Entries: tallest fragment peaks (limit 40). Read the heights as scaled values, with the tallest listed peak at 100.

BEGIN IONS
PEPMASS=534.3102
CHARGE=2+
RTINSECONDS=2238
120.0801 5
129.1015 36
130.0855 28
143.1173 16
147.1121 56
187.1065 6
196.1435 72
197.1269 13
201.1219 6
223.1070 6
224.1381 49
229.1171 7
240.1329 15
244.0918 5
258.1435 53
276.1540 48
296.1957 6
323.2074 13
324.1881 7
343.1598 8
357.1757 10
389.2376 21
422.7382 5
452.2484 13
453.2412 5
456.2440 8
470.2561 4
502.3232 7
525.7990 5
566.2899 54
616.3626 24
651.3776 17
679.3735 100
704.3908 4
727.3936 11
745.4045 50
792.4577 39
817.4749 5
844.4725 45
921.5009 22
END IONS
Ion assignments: no assignments
Assignment: unidentified
Neutral mass: 1066.606 Da

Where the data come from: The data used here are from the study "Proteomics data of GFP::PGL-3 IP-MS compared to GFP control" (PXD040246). Source species: Caenorhabditis elegans. Experimental condition: material: embryos; treatment: heat stress (26 °C); extract: GFP-Trap immunoprecipitation. Digest: trypsin. Spectra were acquired by HCD fragmentation; the instrument was Orbitrap Exploris 480.